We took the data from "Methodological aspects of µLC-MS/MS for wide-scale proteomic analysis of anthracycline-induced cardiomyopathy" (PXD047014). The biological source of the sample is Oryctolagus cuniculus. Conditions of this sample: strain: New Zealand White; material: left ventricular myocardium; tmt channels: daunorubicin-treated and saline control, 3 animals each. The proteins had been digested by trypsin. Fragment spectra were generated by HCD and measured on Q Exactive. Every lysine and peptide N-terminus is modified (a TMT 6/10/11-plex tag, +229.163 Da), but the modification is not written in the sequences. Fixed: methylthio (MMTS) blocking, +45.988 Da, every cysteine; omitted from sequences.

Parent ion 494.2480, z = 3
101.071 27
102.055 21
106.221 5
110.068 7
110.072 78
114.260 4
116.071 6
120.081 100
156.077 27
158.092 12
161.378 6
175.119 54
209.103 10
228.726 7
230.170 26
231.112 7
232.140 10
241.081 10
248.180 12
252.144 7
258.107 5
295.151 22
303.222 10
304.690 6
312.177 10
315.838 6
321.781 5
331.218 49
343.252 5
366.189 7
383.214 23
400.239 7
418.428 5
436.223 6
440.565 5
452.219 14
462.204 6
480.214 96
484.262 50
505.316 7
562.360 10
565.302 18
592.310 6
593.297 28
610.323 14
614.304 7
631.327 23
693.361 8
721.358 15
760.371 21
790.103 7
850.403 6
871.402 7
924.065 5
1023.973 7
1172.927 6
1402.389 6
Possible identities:
- TCIQEFTAHR (confident)
Modifications: only the fixed ones
Molecular formula: C60[13C]4H102N17[15N]O18S2
Calculated mass: 1479.7165 Da
Mass error: +3.8 ppm
Matched intensity: 77%
Backbone bonds with an ion: 9 of 9
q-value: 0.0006
Precursor neutral mass: 1479.722 Da
Peak assignments: {"y1": 175.119, "y2": 312.177, "y3": 383.214, "y4": 484.262, "y5": 631.327, "y6": 760.371, "b1": 331.218, "b2": 480.214, "b3": 593.297, "b4": 721.358, "b5": 850.403, "y1-NH3": 158.092, "y2-NH3": 295.151, "y3-NH3": 366.189, "y5-NH3": 614.304, "y7-NH3": 871.402, "b2-H2O": 462.204, "a1": 303.222, "a2": 452.219, "a3": 565.302, "a4": 693.361, "internal-AH": 209.103, "internal-QE": 258.107, "immonium Q": 101.071, "immonium E": 102.055, "immonium H": 110.072, "immonium F": 120.081, "cleaved tag": 230.170}